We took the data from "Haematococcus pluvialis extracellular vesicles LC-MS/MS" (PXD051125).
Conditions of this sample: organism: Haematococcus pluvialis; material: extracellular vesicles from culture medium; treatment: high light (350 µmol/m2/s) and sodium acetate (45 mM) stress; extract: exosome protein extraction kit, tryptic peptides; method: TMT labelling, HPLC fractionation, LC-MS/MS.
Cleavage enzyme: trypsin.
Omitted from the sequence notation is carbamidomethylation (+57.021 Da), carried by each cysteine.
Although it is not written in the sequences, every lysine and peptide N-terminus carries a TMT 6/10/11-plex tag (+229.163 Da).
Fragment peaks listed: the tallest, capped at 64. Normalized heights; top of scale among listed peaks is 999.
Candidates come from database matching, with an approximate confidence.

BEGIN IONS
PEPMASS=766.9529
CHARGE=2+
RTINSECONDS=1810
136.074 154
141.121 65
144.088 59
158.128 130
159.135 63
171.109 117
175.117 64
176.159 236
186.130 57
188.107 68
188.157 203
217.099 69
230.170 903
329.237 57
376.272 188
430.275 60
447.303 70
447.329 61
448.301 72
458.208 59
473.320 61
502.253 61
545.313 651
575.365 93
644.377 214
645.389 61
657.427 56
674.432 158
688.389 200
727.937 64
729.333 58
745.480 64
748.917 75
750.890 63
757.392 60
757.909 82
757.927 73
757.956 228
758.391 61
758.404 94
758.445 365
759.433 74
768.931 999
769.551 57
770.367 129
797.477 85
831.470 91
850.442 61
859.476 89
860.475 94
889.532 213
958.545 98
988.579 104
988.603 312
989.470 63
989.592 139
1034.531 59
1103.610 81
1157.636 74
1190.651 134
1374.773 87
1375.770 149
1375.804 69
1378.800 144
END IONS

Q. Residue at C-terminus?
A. K = lysine.

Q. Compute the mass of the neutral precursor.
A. 1531.891 Da, from (m/z − 1.00728) × 2.

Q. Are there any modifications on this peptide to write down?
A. No modifications to list.

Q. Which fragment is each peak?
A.
376.27 y1
575.37 y3
674.43 y4
745.48 y5
889.53 y7
988.60 y8
1103.61 y9
1190.65 y10
545.31 b3
644.38 b4
859.48 b7
958.55 b8
1157.64 b10
757.96 precursor-H2O++
758.45 precursor-NH3++
230.17 tag ion
860.48 b7 M+1

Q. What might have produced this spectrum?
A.
  LSDVGSAVQAK (99%)

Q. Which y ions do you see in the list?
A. y1, y3, y4, y5, y7, y8, y9 and y10.

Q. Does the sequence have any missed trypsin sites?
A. No missed sites.

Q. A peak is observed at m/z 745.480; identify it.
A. m/z 745.480 is identified as y5, representing the last 5 residues (AVQAK), charge 1+.

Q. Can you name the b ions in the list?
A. b3, b4, b7, b8 and b10.